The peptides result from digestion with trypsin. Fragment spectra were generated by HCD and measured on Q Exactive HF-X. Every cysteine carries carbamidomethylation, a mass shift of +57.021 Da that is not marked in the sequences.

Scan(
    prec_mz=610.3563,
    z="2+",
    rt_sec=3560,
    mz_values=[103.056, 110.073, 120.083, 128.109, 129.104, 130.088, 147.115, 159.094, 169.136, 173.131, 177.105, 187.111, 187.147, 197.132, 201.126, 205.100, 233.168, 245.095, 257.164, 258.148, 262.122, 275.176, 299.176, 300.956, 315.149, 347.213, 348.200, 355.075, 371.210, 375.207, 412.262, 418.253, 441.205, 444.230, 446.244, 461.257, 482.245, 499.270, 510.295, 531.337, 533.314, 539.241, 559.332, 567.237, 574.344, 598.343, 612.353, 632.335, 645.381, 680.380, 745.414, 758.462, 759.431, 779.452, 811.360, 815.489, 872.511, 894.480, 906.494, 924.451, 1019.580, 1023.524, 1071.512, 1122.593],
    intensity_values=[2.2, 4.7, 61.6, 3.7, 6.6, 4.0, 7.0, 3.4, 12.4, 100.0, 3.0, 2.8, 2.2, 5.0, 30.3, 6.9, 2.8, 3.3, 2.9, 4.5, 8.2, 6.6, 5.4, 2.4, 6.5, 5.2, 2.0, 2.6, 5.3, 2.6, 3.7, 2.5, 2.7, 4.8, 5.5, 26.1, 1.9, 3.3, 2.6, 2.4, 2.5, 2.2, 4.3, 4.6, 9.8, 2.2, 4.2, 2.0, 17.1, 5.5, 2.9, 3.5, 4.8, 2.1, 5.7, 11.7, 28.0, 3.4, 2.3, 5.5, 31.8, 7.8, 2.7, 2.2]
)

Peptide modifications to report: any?
Negative.

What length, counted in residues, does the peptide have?
Length: 11 residues.

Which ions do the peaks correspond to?
147.115 = y1 +K | 275.176 = y2 +Q | 461.257 = y3 +W | 574.344 = y4 +I | 645.381 = y5 +A | 758.462 = y6 +L | 815.489 = y7 +G | 872.511 = y8 +G | 1019.580 = y9 +F | 510.295 = y9++ | 201.126 = b2 +SI | 348.200 = b3 +F | 129.104 = y1-H2O | 130.088 = y1-NH3 | 257.164 = y2-H2O | 258.148 = y2-NH3 | 444.230 = b5-H2O | 173.131 = a2 | 177.105 = int FG-CO | 205.100 = int FG | 262.122 = int FGG | 299.176 = int GGLA | 315.149 = int WQ | 375.207 = int IFGG | 499.270 = int AIWQ | 120.083 = immonium F | 159.094 = immonium W

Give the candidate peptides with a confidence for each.
SIFGGLAIWQK
Confidence: near certain

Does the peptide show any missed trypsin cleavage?
No missed cleavages.

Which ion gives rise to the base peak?
For m/z 173.131, the assignment is a2: the first 2 residues (SI), charge 1+, minus CO.

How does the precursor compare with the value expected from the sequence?
Calculation gives m/z 610.3453, hence an error of +18.0 ppm.